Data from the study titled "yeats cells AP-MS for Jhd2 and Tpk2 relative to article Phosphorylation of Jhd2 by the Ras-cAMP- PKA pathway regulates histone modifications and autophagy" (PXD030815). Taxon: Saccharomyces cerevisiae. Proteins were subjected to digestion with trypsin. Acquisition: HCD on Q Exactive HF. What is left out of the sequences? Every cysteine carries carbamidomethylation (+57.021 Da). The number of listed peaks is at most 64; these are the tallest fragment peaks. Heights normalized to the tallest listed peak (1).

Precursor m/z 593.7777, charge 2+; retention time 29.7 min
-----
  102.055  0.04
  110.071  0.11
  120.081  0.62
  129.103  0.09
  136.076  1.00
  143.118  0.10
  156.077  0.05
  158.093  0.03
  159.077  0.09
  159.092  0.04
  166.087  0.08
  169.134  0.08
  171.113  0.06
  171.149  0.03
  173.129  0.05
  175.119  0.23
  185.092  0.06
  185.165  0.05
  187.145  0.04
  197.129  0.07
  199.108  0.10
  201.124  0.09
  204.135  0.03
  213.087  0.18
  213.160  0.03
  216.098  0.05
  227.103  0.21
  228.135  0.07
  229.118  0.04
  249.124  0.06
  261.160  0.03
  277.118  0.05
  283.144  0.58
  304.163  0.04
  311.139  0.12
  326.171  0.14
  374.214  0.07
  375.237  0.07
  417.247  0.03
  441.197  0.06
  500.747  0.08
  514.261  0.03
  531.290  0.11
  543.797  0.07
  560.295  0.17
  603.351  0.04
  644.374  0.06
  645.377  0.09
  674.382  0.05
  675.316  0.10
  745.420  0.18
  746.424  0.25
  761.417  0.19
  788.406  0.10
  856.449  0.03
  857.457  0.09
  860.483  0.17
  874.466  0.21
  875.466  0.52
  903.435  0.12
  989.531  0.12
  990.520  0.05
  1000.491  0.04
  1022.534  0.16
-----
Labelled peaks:
  175.119 y1
  374.214 y4
  560.295 y5
  675.316 y6
  788.406 y7
  903.435 y8
  1000.491 y9
  500.747 y9++
  158.093 y1-NH3
  159.077 a2
  159.092 imm W
Rank 1: DAPDLDWGAAR [strong, 90%]
Formula: C51H75N15O18
Error: -0.5 ppm
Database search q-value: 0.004
From protein: Eukaryotic translation initiation factor 4B (TIF3, P34167)
Residues: 208-218
Neutral mass: 1185.541 Da
Specificity: one end was not made by the enzyme
Order taken from the database: D1-A2, G8-A10